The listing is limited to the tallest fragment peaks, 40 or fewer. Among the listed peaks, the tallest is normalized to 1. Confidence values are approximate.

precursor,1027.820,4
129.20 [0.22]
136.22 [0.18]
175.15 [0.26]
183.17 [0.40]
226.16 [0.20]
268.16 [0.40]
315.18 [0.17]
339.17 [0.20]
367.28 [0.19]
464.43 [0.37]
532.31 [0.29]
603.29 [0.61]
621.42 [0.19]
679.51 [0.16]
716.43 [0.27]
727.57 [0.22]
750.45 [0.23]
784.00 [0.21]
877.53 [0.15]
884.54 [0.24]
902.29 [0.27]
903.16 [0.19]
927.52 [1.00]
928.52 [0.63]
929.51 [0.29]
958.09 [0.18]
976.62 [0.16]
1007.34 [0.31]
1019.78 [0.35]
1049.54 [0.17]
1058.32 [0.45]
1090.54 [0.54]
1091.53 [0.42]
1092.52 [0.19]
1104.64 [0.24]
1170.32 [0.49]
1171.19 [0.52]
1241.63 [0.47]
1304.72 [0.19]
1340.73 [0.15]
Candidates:
1. RLNTPPAPYGSGELIVHPITPQPIGVVTIYPGISAEVVR | 90%
Modifications: none
Monoisotopic mass: 4107.2521 Da
Matched intensity: 50%
Cleavages seen: 12 of 38
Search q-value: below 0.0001
Neutral mass: 4107.251 Da
Assigned peaks: 175.15 = y1, 927.52 = y9, 464.43 = y9++, 1090.54 = y10, 1304.72 = y12, 679.51 = b6, 750.45 = b7, 1340.73 = b13, 727.57 = b14++, 784.00 = b15++, 902.29 = b17++, 1007.34 = b19++, 1170.32 = b22++, 367.28 = b3-NH3, 1049.54 = b10-H2O, 129.20 = a1, 136.22 = imm(Y), 928.52 = y9 iso1, 1091.53 = y10 iso1

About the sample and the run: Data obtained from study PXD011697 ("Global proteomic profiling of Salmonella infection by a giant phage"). The sample was obtained from Salmonella phage SPN3US. Conditions of this sample: material: cells; medium: M9CA medium with glucose. The digesting enzyme was trypsin. The instrument used was Orbitrap Fusion Lumos. Fragments were measured at unit resolution, so match them within 0.5 m/z.